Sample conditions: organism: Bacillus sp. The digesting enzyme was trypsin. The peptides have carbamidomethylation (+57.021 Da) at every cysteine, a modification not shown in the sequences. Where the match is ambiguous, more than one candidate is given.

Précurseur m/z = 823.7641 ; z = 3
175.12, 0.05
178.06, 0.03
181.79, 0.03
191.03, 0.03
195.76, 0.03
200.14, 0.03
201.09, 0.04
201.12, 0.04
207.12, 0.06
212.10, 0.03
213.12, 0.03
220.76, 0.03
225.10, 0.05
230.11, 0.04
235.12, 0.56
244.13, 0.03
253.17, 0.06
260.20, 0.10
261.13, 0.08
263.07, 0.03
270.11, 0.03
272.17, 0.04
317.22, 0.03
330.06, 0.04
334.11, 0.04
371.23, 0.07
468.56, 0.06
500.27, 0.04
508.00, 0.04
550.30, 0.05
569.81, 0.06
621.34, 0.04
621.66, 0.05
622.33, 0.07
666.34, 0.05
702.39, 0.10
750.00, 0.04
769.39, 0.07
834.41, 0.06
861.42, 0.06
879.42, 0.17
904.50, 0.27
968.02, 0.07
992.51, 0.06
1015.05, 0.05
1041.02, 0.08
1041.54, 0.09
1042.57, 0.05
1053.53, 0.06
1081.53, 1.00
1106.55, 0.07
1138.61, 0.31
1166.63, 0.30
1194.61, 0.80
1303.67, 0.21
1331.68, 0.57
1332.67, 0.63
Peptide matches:
#1 IREFGVYSELHPHTLTAEEIK [probable]
Explained intensity: 66% | Bond coverage: 7 of 20 | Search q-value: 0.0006 | Neutral mass: 2468.270 Da | Residues the ladder does not order: I1-V6, Y7-E9, P12-H13, T14-E18, I20-K21
Fragment matches: y2 (260.20), y8 (904.50), y10 (1138.61), y10(2+) (569.81), b6 (702.39), b9 (1081.53), b10 (1194.61), b11 (1331.68), b11(2+) (666.34), b18(2+) (1041.02), y3-18 (371.23), y4-18 (500.27), b2-17 (253.17), a10 (1166.63), a11 (1303.67), internal-AE (201.09), internal-HP-28 (207.12), internal-HP (235.12), internal-PHTLT (550.30)